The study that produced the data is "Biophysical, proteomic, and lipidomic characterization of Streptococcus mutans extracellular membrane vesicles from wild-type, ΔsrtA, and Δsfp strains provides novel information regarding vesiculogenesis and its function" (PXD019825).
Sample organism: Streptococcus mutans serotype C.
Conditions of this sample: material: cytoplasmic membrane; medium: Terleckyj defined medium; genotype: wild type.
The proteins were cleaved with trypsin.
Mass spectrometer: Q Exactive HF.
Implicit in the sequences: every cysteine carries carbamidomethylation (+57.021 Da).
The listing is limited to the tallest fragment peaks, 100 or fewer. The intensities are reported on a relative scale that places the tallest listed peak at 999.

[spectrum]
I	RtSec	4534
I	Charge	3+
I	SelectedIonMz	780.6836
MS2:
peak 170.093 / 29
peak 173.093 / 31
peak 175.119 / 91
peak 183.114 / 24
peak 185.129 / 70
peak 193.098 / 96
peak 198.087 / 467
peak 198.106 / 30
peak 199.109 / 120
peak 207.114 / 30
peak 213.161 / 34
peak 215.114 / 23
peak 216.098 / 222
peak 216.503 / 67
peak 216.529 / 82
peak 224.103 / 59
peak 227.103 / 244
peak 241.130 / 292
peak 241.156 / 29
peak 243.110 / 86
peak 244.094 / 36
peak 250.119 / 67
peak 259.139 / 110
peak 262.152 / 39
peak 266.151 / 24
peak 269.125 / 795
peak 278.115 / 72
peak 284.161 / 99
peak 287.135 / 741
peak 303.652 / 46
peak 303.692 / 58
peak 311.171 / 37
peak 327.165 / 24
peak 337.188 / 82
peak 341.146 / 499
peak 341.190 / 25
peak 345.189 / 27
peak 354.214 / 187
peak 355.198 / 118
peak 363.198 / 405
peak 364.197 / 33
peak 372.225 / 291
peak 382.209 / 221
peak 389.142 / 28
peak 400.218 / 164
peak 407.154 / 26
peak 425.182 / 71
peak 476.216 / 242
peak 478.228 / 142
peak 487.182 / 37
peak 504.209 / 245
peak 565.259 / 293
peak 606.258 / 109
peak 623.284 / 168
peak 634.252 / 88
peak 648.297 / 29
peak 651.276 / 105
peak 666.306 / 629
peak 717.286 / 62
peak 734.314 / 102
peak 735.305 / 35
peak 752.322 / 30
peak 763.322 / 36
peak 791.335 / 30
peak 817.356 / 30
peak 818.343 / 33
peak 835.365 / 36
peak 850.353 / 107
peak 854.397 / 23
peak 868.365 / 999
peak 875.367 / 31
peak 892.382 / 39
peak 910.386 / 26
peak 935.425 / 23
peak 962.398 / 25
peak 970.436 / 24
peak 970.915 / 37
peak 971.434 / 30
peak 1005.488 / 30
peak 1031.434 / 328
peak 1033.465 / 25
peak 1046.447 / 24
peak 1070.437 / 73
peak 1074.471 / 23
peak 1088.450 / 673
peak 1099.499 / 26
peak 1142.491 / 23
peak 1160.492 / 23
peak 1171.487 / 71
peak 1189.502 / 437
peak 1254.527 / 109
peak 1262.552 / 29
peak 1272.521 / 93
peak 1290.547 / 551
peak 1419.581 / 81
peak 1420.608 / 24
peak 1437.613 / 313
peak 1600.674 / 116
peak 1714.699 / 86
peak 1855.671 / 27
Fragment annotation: y1 = 175.119; y2 = 262.152; y3 = 363.198; y4 = 478.228; y5 = 565.259; y6 = 666.306; y8 = 868.365; y9 = 1031.434; y10 = 1088.450; y11 = 1189.502; y12 = 1290.547; y13 = 1437.613; y14 = 1600.674; y17²⁺ = 970.915; b3 = 216.098; b4 = 287.135; b5 = 400.218; y3-H2O = 345.189; y6-H2O = 648.297; y7-H2O = 763.322; y8-H2O = 850.353; y10-H2O = 1070.437; y11-H2O = 1171.487; y17-NH3²⁺ = 962.398; b3-H2O = 198.087; b4-H2O = 269.125; b5-H2O = 382.209; b10-NH3 = 1033.465; a4 = 259.139; a5 = 372.225; int. TA = 173.093; int. AI = 185.129; int. PE-CO = 199.109; int. PE = 227.103; int. EN = 244.094; int. NY-CO = 250.119; int. NY = 278.115; int. PEN = 341.146; int. ENY = 407.154; int. NYF = 425.182; int. PENY = 504.209; int. PENYF = 651.276; int. PENYFT = 752.322
Best hit: GGTAIPENYFTTGYSDTSDTSR (prob. 99%)
Mods: none
Formula: C99H146N26O40
Matched intensity: 75%
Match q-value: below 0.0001
Observed mass: 2339.029 Da